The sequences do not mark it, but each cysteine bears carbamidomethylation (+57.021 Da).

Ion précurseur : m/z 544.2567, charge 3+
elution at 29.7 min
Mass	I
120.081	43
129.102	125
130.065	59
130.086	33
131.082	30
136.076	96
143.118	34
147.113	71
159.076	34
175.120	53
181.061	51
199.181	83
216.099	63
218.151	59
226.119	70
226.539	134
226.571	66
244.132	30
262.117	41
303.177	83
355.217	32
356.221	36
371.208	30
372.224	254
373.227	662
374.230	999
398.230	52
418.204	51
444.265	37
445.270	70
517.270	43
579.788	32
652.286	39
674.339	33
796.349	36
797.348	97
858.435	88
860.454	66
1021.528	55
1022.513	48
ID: SQADAHYGGNLVDGAR (fairly high, 90%)
Elemental formula: C67H103N23O25 | Monoisotopic mass: 1629.7495 Da | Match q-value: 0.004 | Peptide ends: one end was not made by the enzyme
What each peak is:
136.076 imm(Y)
175.120 y1+
216.099 b2+
303.177 y3+
418.204 y4+
517.270 y5+
579.788 y11++
858.435 y9+

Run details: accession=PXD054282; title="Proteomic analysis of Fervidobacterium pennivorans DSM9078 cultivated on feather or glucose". Sample source (organism): Fervidobacterium pennivorans DSM 9078. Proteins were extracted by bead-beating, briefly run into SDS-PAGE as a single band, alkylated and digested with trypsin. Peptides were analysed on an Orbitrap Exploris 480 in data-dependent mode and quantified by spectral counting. Experimental condition: strain: DSM 9078; genome: CP003260. Cleavage enzyme: trypsin. Measurements were performed with Orbitrap Exploris 480 as the instrument.